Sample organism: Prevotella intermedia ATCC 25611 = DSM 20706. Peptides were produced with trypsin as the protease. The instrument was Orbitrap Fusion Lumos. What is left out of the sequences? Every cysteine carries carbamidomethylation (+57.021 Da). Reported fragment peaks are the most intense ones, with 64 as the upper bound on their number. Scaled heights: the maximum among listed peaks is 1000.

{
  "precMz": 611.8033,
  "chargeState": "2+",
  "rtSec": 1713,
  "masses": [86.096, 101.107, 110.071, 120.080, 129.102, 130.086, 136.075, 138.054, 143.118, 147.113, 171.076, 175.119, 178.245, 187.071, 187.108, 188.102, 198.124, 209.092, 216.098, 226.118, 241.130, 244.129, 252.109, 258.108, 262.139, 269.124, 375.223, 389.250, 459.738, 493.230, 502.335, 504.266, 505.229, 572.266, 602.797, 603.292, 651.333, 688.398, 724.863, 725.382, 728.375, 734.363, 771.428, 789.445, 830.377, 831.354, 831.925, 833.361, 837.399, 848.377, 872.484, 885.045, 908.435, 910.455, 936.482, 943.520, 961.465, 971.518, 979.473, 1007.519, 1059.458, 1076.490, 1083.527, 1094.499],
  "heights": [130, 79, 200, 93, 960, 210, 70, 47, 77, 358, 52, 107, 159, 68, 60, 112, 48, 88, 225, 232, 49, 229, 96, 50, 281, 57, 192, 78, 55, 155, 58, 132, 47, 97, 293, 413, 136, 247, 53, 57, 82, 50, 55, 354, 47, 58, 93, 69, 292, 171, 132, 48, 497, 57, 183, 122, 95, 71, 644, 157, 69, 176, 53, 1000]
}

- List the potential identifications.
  {"KN(deam)AAGEFELDK": "99%"}

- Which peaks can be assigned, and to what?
  y1 147.113; y2 262.139; y3 375.223; y4 504.266; y5 651.333; y7 837.399; y8 908.435; y9 979.473; y10 1094.499; b2 244.129; b6 572.266; b8 848.377; b9 961.465; b10 1076.490; y1-H2O 129.102; y1-NH3 130.086; b2-H2O 226.118; b8-NH3 831.354; b10-NH3 1059.458; a1 101.107; precursor-H2O 2+ 602.797; precursor-NH3 2+ 603.292; int. N(deam)A 187.071; int. N(deam)AA 258.108; int. FELD 505.229; imm(L/I) 86.096; imm(F) 120.080

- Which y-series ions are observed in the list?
  y1, y2, y3, y4, y5, y7, y8, y9 and y10.

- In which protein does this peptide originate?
  SusC/RagA family protein (CTM46_02920, A0A2D3LIW4), residues 883 to 893; the same sequence is also encoded elsewhere (other genes: 6).